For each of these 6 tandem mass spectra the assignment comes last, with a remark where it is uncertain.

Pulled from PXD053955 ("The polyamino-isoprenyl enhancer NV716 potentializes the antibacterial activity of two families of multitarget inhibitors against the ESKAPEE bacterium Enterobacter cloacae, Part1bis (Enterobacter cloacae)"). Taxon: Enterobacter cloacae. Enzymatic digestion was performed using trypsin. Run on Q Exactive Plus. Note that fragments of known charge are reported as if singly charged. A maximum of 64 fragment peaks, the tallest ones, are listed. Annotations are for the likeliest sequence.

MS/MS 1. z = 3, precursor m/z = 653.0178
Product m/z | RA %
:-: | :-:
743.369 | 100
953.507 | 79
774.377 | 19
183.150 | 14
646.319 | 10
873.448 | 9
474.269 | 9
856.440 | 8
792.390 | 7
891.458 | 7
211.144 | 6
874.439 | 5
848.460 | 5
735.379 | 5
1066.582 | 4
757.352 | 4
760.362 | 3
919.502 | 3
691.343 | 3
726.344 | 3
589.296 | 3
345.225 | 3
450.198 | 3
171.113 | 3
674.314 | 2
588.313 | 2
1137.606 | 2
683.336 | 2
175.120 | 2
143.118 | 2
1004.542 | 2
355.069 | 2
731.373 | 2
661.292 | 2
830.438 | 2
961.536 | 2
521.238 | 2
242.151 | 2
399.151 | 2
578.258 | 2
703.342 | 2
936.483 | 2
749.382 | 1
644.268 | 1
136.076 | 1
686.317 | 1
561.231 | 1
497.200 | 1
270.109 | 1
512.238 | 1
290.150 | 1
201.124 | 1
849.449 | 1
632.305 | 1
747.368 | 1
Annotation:
  136.076 Y immonium
  143.118 int GI-28
  171.113 int GI
  175.120 y1
  183.150 int LP-28
  201.124 int TV
  211.144 int LP
  242.151 int AGI
  270.109 int PGD
  345.225 y3
  399.151 int PGDE
  450.198 b3
  474.269 y4
  512.238 int PGDEL
  521.238 b4
  561.231 b5-17
  578.258 b5
  589.296 y5
  646.319 y6
  674.314 b6-17
  691.343 b6
  726.344 y7-17
  743.369 y7
  774.377 b7-18
  792.390 b7
  873.448 b8-18
  874.439 b8-17
  891.458 b8
  936.483 y9-17
  953.507 y9
  1004.542 b9
  1066.582 y10
Match: YDK[Carbamyl]AGITVLPIPGDELGR - weak; alternatively [Carbamyl]-YDKAGITVLPIPGDELGR - weak
The fragments leave the site open.

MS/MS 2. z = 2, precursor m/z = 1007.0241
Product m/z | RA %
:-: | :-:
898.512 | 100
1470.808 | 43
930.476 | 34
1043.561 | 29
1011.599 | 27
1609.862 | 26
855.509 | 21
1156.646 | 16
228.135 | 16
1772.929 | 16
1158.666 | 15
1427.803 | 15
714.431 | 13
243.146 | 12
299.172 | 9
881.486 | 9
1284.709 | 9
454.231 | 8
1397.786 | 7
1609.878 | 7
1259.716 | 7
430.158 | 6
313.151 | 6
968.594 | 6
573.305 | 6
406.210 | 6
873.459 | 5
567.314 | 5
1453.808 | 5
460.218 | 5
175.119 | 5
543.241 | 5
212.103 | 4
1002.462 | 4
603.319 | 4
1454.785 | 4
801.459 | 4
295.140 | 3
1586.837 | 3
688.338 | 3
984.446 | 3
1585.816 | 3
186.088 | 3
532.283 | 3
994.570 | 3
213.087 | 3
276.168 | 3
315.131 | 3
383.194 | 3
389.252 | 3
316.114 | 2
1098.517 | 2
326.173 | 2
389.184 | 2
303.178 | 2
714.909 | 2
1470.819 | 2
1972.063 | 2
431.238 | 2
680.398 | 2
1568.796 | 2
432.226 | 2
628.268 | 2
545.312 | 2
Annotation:
  175.119 y1
  186.088 int NA
  212.103 int PN
  213.087 int DP
  228.135 b2
  276.168 y2
  295.140 int PNT-18
  299.172 b3
  313.151 int PNT
  315.131 int NAE
  316.114 int AED
  389.252 y3
  430.158 int NAED
  460.218 int PNTF
  543.241 b5
  573.305 int PNTFL
  714.431 y6
  801.459 y7
  881.486 y8-17
  898.512 y8
  984.446 b9-18
  994.570 y9-17
  1002.462 b9
  1011.599 y9
  1098.517 b10-17
  1158.666 y10
  1259.716 y11
  1470.808 y13
  1568.796 y14-17
Match: INAEDPNTFLPSPGK[Carbamyl]ITR - strong
Formula: C88H141N25O29
Error: +0.5 ppm
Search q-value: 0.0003

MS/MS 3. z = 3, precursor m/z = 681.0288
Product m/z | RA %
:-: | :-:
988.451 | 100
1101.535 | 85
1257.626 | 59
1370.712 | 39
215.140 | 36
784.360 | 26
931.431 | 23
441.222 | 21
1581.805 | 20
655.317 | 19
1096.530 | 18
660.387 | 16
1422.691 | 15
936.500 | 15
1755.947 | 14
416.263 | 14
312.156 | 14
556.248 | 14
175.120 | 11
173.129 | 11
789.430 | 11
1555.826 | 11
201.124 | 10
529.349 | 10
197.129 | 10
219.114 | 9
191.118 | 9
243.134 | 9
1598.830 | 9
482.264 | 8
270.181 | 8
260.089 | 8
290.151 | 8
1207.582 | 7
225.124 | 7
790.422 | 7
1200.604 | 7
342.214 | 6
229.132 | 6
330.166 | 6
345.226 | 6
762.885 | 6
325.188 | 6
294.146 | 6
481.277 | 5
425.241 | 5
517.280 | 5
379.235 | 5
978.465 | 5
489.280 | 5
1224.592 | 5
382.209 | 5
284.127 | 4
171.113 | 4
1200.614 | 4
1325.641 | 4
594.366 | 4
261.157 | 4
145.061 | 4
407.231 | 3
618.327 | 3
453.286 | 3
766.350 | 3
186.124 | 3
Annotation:
  171.113 int LG
  173.129 int LS-28
  175.120 y1
  201.124 int LS
  215.140 a2
  225.124 b2-18
  229.132 int GK[Carbamyl]
  243.134 b2
  270.181 int LGV
  312.156 b3-18
  330.166 b3
  342.214 int LGK[Carbamyl]
  425.241 b4-18
  441.222 y3
  482.264 b5-18
  556.248 y4
  655.317 y5
  766.350 y6-18
  784.360 y6
  931.431 y7
  988.451 y8
  1101.535 y9
  1200.604 y10
  1257.626 y11
  1370.712 y12
  1581.805 y14-17
  1598.830 y14
Match: ELSLGK[Carbamyl]LGVLGFEVDHER - strong
Formula: C90H145N25O29
Error: +0.3 ppm
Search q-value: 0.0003

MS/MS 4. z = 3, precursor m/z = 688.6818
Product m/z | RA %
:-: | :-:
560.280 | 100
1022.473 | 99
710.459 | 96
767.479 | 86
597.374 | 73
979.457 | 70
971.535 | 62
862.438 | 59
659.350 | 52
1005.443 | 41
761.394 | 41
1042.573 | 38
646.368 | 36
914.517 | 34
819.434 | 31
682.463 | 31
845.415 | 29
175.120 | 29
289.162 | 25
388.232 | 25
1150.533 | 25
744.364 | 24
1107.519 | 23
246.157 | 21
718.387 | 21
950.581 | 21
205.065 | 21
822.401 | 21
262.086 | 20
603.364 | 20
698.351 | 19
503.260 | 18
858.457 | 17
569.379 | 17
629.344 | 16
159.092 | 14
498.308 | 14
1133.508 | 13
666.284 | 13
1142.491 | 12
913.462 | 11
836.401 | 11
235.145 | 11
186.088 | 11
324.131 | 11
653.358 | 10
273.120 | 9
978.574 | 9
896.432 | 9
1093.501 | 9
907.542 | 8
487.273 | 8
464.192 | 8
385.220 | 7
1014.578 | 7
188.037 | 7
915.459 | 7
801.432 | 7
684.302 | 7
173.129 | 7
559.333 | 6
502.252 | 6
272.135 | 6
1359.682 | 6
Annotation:
  175.120 y1
  205.065 int GM[Oxidation]
  262.086 int C[Carbamidomethyl]T
  272.135 y2-17
  289.162 y2
  385.220 b3
  388.232 y3
  498.308 b4
  559.333 y4
  569.379 a5
  597.374 b5
  629.344 y5-17
  646.368 y5
  682.463 a6
  710.459 b6
  744.364 y6-17
  761.394 y6
  767.479 b7
  845.415 y7-17
  862.438 y7
  907.542 b9-64
  914.517 b8
  971.535 b9
  978.574 b10-64
  1005.443 y8-17
  1014.578 a10
  1022.473 y8
  1042.573 b10
  1093.501 y9
  1133.508 y10-17
  1150.533 y10
Match: LRDIVIGM[Oxidation]GAC[Carbamidomethyl]TDSK[Carbamyl]VNR - strong
Formula: C83H146N28O29S2
Error: -0.8 ppm
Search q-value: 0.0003

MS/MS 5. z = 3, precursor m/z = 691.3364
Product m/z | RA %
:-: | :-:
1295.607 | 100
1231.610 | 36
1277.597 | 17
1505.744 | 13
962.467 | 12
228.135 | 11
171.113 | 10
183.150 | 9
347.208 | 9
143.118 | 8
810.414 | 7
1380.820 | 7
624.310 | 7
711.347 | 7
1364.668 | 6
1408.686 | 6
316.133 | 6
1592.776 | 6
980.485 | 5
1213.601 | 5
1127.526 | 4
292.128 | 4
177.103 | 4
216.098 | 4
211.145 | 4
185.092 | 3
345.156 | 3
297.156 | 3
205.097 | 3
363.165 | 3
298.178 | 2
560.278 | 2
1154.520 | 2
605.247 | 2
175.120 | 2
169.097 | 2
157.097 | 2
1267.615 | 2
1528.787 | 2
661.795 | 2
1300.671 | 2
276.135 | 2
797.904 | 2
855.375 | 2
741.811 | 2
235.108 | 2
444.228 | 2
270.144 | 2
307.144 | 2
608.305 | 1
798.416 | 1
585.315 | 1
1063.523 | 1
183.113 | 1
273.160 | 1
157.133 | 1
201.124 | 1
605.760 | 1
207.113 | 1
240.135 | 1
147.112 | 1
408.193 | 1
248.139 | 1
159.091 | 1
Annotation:
  143.118 a2
  171.113 b2
  175.120 y1
  228.135 b3
  444.228 b5-18
  624.310 y6
  711.347 y7
  810.414 y8
Match: VAGFSPIPAM[Oxidation]SM[Carbamidomethyl]VSYASGAR - very weak

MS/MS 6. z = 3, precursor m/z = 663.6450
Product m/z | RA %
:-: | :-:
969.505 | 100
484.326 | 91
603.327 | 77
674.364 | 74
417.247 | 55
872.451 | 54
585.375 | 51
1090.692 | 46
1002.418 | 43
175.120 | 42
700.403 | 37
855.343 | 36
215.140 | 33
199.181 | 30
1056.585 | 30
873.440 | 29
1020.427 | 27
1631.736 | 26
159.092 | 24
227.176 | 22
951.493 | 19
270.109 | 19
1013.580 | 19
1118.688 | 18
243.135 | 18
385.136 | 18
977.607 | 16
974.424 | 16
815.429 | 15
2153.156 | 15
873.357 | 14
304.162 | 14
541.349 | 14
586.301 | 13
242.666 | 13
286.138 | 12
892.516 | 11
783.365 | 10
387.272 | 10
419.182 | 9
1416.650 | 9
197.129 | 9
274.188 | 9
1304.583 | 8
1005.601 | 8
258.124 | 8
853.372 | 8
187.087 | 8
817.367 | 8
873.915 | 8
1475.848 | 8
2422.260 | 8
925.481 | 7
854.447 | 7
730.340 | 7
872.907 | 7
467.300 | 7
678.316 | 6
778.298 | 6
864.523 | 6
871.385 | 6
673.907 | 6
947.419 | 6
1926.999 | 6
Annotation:
  175.120 y1
  199.181 int LL-28
  215.140 a2
  227.176 int LL
  242.666 y4^2
  243.135 b2
  270.109 int PGD
  274.188 y2
  385.136 int PGDD
  387.272 y3
  467.300 y4-17
  484.326 y4
  585.375 y5
  700.403 y6
  815.429 y7
  817.367 y14^2
  854.447 y8-18
  855.343 b7-18
  872.451 y8
  873.357 b7
  951.493 y9-18
  969.505 y9
  1002.418 b8-18
  1020.427 b8
Match: ELLSQYDFPGDDTPIVR plus an aluminium ion in place of three protons (+23.958 Da), site not determined - strong